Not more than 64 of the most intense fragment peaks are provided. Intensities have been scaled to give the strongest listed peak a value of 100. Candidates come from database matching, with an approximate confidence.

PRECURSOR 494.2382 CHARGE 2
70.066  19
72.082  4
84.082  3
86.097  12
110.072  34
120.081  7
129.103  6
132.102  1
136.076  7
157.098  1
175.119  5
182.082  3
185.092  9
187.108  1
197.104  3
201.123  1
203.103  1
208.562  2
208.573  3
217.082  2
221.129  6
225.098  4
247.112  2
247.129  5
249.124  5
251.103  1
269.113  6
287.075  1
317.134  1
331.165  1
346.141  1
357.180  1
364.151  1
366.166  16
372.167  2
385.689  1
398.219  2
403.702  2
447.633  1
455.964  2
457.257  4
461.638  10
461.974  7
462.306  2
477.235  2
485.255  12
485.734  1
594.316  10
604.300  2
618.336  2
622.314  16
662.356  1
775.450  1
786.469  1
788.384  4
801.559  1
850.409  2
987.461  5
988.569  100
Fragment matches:
182.082	y(1)+ +Y
269.113	y(2)+ +S
366.166	y(3)+ +P
850.409	y(7)+
225.098	b(2)+ +HS
372.167	b(3)+ +F
485.255	b(4)+ +L
622.314	b(5)+ +H
403.702	b(7)++ +PS
251.103	y(2)-H2O+
604.300	b(5)-H2O+
788.384	b(7)-H2O+
197.104	a(2)+
457.257	a(4)+
594.316	a(5)+
157.098	internal-PS-CO
185.092	internal-PS
398.219	internal-FLH
70.066	Imm-P
86.097	Imm-L/I
110.072	Imm-H
120.081	Imm-F
136.076	Imm-Y
Top candidate: HSFLHPSY
Conf.: confident
PTMs: none; Formula: C47H62N12O12; Precursor mass error: +0.8 ppm; Explained intensity: 48%; Bonds covered: 7 of 7; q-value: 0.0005; Organism: Homo sapiens; Observed mass: 986.462 Da; Order not shown by the fragments: none

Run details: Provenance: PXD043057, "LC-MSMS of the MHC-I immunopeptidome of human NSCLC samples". Sample organism: Homo sapiens. Experimental condition: material: lung tumor tissue; clinical group: non-small cell lung carcinoma; extract: MHC class I immunoprecipitation (W6/32), eluted peptides. Enzyme field: none; sample not digested. Measured on orbitrap.